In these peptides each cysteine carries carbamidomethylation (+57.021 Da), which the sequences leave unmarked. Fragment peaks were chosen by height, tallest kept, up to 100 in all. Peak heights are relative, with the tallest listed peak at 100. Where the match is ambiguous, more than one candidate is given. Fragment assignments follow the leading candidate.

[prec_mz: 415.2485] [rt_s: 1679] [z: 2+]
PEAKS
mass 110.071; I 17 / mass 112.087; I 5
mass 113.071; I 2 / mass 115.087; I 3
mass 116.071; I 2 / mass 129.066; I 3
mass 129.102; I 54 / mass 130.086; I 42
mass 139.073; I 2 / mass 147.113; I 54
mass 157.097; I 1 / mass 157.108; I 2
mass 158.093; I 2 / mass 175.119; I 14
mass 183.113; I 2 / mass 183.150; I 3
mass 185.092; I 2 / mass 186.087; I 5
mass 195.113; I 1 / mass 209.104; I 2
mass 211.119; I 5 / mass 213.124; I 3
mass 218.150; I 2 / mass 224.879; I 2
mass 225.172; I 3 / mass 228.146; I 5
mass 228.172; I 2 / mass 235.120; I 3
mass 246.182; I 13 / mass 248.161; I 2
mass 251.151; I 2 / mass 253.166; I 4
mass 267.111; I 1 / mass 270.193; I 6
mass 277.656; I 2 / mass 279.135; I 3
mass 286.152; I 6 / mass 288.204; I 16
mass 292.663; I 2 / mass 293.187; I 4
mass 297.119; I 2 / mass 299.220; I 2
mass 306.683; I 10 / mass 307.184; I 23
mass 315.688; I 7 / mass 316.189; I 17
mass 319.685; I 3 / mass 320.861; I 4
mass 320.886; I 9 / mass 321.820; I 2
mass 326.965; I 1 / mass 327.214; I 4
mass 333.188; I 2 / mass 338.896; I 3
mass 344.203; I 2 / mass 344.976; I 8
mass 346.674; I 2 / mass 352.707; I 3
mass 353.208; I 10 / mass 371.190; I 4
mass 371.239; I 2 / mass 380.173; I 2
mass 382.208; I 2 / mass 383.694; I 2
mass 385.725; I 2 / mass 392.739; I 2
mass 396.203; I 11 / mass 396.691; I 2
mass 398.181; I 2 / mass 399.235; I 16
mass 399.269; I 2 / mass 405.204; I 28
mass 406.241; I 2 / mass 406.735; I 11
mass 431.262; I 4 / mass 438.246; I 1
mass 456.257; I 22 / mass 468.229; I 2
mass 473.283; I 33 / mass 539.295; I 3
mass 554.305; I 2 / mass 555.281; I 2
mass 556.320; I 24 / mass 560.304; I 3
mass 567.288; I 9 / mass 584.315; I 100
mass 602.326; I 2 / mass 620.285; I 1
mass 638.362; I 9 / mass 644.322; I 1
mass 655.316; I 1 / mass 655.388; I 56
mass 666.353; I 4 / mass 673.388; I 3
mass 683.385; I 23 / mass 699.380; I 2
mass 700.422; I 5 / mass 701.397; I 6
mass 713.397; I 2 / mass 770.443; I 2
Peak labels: y1 147.113, y2 246.182, y4 431.262, y5 560.304, y6 673.388, b2 270.193, b3 399.235, b4 456.257, b5 584.315, b5(2+) 292.663, b6 683.385, y1-H2O 129.102, y1-NH3 130.086, y2-H2O 228.172, b2-NH3 253.166, b3-NH3 382.208, b4-H2O 438.246, b5-NH3 567.288, b6-NH3 666.353, b6-H2O(2+) 333.188, a3 371.239, a5 556.320, a6 655.388, precursor-H2O(2+) 406.241, precursor-NH3(2+) 406.735, int(GQ-CO) 158.093, int(GQ) 186.087, immonium R-NH3 112.087
Assignment: RIEGQVK - 0.99
PTMs: none
Formula: C35H64N12O11
Share of listed intensity explained: 57%
Backbone bonds with an ion: 6 of 6
Protein's organism: Dehalobacter restrictus
Order taken from the database: none

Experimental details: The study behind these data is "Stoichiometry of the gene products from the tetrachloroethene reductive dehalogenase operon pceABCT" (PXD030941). The sample was taken from Dehalobacter restrictus. Digestion was done with trypsin. Tandem mass spectra were obtained on Orbitrap Exploris 480 by means of HCD fragmentation.